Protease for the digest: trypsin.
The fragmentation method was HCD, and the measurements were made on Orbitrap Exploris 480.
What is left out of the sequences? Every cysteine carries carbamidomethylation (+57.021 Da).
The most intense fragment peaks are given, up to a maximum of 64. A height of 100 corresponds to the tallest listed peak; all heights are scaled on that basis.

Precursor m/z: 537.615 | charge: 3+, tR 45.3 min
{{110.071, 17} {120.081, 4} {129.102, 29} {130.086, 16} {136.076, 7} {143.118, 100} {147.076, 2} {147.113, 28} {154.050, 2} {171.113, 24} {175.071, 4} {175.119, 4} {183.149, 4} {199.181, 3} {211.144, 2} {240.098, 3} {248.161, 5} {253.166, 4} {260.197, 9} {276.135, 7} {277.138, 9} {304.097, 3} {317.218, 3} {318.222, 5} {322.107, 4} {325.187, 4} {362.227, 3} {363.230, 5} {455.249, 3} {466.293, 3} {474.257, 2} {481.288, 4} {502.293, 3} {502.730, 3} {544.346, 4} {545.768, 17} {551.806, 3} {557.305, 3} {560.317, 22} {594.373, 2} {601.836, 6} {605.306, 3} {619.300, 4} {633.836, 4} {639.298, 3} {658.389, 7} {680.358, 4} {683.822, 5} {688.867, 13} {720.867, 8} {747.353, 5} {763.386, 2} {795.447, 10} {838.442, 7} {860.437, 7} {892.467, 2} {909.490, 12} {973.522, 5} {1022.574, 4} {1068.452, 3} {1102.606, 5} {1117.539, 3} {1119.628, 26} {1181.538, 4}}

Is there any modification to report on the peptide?
Yes, it carries oxidation on M5.

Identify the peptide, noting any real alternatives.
{"AVSSM(ox)PLNHNGNLIK": "99%"}

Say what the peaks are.
110.071 is imm. H; 129.102 is y1-H2O; 130.086 is y1-NH3; 143.118 is a2; 147.076 is internal SS-CO; 147.113 is y1; 171.113 is b2; 175.071 is internal SS; 183.149 is internal PL-CO; 211.144 is internal PL; 260.197 is y2; 304.097 is internal SSM(ox)-H2O; 322.107 is internal SSM(ox); 325.187 is internal PLN; 455.249 is y8++; 544.346 is y5; 551.806 is y10-NH3++; 560.317 is y10++; 601.836 is y11-CH4SO++; 633.836 is y11++; 658.389 is y6; 688.867 is y13-CH4SO++; 720.867 is y13++; 795.447 is y7; 892.467 is y8-NH3; 909.490 is y8; 1022.574 is y9; 1102.606 is y10-NH3; 1119.628 is y10
Probably co-isolated: LRPNIEDHDFETK/3 at m/z 538.60, with 248.161 is y2; 481.288 is b4; 594.373 is b5; 639.298 is y5; 838.442 is b7